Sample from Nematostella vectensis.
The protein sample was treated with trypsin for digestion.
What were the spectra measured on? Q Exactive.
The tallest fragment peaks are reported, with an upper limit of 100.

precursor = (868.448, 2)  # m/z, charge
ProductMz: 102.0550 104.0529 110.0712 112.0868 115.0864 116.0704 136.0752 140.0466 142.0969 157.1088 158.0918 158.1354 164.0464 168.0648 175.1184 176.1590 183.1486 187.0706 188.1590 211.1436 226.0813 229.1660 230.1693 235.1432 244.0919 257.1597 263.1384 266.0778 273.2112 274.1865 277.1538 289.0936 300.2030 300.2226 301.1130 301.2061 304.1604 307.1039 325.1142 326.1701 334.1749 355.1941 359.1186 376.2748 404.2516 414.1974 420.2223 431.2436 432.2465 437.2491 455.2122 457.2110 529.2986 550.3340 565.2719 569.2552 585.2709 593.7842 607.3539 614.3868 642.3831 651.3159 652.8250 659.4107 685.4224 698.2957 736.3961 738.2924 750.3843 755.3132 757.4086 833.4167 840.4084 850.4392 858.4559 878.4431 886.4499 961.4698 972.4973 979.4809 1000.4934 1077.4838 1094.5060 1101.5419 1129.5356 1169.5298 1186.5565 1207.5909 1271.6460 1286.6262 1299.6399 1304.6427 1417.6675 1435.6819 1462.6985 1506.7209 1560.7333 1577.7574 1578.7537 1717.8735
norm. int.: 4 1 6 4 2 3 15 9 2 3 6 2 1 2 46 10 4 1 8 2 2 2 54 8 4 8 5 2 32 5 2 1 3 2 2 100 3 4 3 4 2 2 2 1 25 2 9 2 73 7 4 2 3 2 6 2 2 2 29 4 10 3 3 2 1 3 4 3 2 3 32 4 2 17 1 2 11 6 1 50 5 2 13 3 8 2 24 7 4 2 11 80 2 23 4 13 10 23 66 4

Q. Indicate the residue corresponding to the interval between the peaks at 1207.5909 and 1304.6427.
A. The gap is 97.0518, which matches proline (P), residue mass 97.0528.

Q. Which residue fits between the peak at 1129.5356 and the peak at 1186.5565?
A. The gap comes to 57.0209. The residue that fits is glycine (G), residue mass 57.0215.

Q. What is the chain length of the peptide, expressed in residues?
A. Residues: 13.

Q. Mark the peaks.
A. 102.0550 imm. E | 104.0529 imm. M | 112.0868 imm. R-NH3 | 136.0752 imm. Y | 157.1088 y1-H2O | 158.0918 y1-NH3 | 175.1184 y1 | 183.1486 internal-PL-CO | 187.0706 internal-EG | 211.1436 internal-PL | 226.0813 internal-EN-H2O | 230.1693 intact tag | 235.1432 internal-YV-CO | 244.0919 internal-EN | 257.1597 y2-NH3 | 263.1384 internal-YV | 273.2112 a1 | 274.1865 y2 | 277.1538 internal-IY | 301.1130 internal-NEG | 301.2061 b1 | 326.1701 internal-PLD | 334.1749 internal-GIY | 359.1186 internal-DEN | 404.2516 a2 | 414.1974 internal-NEGI | 420.2223 y3-NH3 | 432.2465 b2 | 437.2491 y3 | 455.2122 internal-PLDE | 457.2110 internal-MPLD | 529.2986 b3 | 550.3340 y4 | 569.2552 internal-PLDEN | 607.3539 y5 | 614.3868 a4 | 642.3831 b4 | 652.8250 y11²⁺ | 698.2957 internal-PLDENE | 736.3961 y6 | 757.4086 b5 | 833.4167 y7-NH3 | 850.4392 y7 | 858.4559 a6 | 886.4499 b6 | 961.4698 y8-H2O | 972.4973 a7 | 979.4809 y8 | 1000.4934 b7 | 1077.4838 y9-NH3 | 1094.5060 y9 | 1101.5419 a8 | 1129.5356 b8 | 1169.5298 b9-NH3 | 1186.5565 b9 | 1207.5909 y10 | 1271.6460 a10 | 1286.6262 y11-H2O | 1299.6399 b10 | 1304.6427 y11 | 1417.6675 y12-H2O | 1435.6819 y12 | 1462.6985 b11

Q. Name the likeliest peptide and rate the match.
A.
- (+229.16)-AMPLDENEGIYVR (prob. 99%)

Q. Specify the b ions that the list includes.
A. b1, b2, b3, b4, b5, b6, b7, b8, b9, b10 and b11.

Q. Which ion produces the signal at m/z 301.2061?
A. Ion: b1. m/z: 301.2061. Corresponds to the first residue (A), charge 1+.